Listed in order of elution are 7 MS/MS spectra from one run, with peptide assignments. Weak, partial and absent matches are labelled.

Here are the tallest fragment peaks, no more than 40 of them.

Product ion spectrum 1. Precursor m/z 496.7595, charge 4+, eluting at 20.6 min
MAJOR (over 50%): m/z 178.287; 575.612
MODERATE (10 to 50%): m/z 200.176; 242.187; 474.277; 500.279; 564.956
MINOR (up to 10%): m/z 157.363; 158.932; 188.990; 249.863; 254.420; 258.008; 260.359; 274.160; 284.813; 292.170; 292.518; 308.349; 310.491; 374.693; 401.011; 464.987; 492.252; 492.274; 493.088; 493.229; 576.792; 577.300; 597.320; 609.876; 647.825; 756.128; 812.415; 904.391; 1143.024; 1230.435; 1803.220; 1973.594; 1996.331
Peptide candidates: no confident match

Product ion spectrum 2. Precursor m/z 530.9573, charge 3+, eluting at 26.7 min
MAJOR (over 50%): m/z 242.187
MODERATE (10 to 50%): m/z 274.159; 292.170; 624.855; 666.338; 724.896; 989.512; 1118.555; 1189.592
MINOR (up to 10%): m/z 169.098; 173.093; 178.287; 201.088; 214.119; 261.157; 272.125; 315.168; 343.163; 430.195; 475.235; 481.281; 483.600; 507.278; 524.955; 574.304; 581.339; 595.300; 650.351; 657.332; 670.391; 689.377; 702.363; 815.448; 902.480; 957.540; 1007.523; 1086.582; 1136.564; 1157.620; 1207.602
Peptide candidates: none found

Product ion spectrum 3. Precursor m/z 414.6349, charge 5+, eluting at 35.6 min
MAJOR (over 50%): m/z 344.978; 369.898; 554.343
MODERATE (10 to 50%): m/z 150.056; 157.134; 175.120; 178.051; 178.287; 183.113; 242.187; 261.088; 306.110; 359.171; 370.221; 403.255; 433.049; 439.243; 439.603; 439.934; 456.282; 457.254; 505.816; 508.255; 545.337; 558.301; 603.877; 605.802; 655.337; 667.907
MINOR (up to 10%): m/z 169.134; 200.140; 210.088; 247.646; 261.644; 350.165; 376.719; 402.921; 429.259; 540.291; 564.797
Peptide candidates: no peptide assigned

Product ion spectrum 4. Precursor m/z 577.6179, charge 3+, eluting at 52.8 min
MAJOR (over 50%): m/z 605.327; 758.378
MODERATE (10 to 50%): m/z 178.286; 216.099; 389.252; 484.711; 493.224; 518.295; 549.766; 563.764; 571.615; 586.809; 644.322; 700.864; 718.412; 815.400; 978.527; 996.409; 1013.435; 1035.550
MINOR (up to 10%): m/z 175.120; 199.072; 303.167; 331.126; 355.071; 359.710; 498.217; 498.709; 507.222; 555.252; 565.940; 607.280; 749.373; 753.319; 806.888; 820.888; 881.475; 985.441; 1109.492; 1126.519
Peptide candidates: no peptide assigned

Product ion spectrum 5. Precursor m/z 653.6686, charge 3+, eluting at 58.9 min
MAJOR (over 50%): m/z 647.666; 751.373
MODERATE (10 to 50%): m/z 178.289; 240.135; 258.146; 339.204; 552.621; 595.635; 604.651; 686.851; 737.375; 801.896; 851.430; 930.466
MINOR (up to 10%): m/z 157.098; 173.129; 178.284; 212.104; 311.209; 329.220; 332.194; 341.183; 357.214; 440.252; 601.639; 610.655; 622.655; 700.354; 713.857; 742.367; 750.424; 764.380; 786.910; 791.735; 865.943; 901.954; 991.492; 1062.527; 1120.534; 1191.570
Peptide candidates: unidentified

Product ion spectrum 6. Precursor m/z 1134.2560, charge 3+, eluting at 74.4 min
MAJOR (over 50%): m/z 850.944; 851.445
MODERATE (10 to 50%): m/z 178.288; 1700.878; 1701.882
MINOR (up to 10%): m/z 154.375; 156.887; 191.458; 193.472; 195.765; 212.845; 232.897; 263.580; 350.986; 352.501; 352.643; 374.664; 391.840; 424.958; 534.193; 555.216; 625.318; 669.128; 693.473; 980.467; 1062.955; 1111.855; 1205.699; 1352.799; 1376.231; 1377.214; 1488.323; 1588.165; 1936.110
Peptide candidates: unidentified

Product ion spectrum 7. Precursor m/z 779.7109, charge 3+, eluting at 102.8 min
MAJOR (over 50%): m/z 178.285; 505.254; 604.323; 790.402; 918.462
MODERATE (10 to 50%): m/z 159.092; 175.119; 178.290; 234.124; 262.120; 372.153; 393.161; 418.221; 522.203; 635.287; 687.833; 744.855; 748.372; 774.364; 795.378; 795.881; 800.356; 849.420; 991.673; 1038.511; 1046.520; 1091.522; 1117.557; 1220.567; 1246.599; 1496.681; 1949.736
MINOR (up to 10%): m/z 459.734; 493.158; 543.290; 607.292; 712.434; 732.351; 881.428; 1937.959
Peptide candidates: unidentified

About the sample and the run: Organism: Escherichia coli. Experimental condition: fraction: peptide SEC fraction 10. The protease used was trypsin. The spectra come from Orbitrap Fusion Lumos, and fragmentation was by HCD.